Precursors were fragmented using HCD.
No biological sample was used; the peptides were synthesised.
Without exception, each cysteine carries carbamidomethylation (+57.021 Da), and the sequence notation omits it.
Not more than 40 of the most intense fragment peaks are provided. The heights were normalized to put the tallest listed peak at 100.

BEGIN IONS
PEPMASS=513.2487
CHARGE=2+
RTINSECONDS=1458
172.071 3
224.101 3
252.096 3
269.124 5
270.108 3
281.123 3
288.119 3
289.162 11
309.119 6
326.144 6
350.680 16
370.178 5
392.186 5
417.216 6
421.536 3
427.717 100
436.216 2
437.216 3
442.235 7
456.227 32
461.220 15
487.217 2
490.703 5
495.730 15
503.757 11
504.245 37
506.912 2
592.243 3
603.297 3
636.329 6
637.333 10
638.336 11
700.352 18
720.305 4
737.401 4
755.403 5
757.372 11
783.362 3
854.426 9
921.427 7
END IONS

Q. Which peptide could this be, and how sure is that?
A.
* NGPGPWQGGR | confident

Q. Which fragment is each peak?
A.
y3: 289.16
y4: 417.22
y5: 603.30
y6: 700.35
y6^2+: 350.68
y7: 757.37
y8: 854.43
y8^2+: 427.72
y9^2+: 456.23
b2: 172.07
b3: 269.12
b4: 326.14
b3-NH3: 252.10
b4-NH3: 309.12
b7-NH3: 720.31
precursor-H2O^2+: 504.25